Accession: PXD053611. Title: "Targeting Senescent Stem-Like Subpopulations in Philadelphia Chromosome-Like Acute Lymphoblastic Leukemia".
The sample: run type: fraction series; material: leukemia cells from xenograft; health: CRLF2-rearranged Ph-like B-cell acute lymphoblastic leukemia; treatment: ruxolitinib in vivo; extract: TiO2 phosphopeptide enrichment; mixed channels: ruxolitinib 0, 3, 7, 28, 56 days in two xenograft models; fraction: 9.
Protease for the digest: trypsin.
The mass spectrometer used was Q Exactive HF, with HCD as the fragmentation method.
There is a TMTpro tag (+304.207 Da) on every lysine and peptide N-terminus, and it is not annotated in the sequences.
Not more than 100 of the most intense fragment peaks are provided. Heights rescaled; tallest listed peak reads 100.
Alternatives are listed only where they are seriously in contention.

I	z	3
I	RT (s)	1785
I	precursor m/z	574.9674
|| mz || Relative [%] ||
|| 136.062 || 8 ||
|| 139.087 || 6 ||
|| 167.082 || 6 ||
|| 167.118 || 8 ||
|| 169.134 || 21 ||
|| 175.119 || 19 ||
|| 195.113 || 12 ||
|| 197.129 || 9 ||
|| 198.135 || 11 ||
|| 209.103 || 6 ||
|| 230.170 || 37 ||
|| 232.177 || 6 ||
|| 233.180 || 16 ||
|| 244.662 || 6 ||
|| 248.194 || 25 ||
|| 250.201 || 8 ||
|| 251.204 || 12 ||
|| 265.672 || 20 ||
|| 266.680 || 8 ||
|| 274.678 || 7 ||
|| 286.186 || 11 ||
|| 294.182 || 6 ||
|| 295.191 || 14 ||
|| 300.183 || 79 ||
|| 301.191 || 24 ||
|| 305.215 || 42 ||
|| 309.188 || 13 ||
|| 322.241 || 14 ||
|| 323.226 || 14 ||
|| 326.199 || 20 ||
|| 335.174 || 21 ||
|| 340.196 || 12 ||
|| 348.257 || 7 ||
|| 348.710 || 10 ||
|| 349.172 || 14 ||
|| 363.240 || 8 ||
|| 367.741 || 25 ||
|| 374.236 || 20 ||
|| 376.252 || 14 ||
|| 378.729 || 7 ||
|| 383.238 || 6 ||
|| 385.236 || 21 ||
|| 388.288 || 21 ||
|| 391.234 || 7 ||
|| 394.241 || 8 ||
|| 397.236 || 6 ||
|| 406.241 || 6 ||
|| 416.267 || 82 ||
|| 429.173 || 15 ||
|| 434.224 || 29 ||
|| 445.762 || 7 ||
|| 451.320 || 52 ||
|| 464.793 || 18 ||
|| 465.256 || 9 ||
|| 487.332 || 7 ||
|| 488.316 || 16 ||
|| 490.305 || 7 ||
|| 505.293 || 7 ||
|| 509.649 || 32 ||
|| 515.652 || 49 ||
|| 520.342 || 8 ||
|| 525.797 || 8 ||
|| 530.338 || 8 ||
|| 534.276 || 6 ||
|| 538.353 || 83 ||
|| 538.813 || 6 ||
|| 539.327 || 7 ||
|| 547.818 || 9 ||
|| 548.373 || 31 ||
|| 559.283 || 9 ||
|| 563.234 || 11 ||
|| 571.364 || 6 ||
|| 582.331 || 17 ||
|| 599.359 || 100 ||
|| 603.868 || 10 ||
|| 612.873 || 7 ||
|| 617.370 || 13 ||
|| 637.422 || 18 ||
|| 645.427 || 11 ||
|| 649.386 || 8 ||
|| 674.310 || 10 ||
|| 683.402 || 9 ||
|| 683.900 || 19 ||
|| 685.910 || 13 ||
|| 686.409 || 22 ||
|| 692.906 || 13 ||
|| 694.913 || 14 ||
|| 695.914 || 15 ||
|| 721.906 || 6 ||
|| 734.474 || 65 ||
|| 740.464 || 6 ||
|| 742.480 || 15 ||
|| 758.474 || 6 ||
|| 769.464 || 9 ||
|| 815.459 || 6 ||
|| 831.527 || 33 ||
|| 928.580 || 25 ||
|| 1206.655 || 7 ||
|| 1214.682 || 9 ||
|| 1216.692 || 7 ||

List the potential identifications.
S(ph)RS(ph)PPPVSK (confidence 99%)

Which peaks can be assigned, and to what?
ion	m/z
b2-H3PO4++	265.67
internal PPV	294.18
whole tag	305.22
b3-H3PO4++	349.17
y4++	367.74
internal PPPV	391.23
y5++	416.27
y1+	451.32
y6++	464.79
y2-H2O+	520.34
b2-H3PO4+	530.34
y2+	538.35
y3+	637.42
y4+	734.47
y5+	831.53
y6+	928.58

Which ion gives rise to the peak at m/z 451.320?
m/z 451.320 is labelled y1+, which refers to the last residue (K), charge 1+.

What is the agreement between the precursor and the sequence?
We calculate m/z 574.9661, so the error is +2.3 ppm.

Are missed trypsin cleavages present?
The chain stayed uncut after R2, which makes 1.